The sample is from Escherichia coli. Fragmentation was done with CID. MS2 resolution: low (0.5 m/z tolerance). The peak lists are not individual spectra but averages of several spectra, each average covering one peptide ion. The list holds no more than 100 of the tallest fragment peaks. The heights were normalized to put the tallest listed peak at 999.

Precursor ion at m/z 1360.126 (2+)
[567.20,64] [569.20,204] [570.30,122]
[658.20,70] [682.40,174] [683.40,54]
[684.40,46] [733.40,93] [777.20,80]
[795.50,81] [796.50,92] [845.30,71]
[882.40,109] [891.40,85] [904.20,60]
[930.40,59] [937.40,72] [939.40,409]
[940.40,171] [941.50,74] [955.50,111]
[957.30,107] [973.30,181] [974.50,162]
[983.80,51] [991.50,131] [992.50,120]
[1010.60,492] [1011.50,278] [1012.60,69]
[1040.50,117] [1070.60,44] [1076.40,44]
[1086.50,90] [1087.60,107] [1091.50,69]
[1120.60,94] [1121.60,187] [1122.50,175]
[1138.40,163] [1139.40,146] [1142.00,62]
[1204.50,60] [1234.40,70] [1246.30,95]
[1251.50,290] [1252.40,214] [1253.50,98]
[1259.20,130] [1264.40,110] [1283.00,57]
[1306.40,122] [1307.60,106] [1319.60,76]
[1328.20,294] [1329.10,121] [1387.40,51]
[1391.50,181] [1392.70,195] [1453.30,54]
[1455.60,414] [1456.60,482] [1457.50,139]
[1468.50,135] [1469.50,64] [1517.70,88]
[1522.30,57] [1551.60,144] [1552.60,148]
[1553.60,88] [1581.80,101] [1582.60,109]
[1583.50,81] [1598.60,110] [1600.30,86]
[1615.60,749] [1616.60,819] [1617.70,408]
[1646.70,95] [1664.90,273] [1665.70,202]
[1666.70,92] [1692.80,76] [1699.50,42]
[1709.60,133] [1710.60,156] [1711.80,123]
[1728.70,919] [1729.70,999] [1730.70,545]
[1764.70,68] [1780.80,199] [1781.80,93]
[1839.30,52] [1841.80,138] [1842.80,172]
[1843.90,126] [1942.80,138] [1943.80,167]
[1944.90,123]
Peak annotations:
569.20	y(4)
682.40	y(5)
683.40	y(5) M+1
777.20	b(7)
795.50	y(6)
882.40	y(7)
939.40	y(8)
940.40	y(8) M+1
973.30	b(9)-H2O
991.50	b(9)
1010.60	y(9)
1011.50	y(9) M+1
1076.40	a(10)
1086.50	b(10)-H2O
1087.60	b(10)-NH3
1091.50	y(19)-H2O²⁺
1138.40	y(10)
1139.40	y(10) M+1
1251.50	y(11)
1252.40	y(11) M+1
1259.20	y(22)²⁺
1264.40	b(11)
1455.60	y(13)
1468.50	b(13)
1469.50	b(13) M+1
1581.80	b(14)
1598.60	y(14)-NH3
1615.60	y(14)
1616.60	y(14) M+1
1692.80	b(15)-NH3
1709.60	b(15)
1728.70	y(15)
1729.70	y(15) M+1
1780.80	b(16)
1781.80	b(16) M+1
1841.80	y(16)
1842.80	y(16) M+1
1942.80	y(17)
1943.80	y(17) M+1
Possible sequences: {"SDLM[Oxidation]GEQTILC[Carbamidomethyl]GM[Oxidation]LQAGSLLC[Carbamidomethyl]FDK": "secure"}
Chemical formula: C113H187N29O40S4
Calculated monoisotopic mass: 2718.2373 Da
Explained intensity: 55%
Backbone bonds with an ion: 14 of 23
Protein's organism: Escherichia coli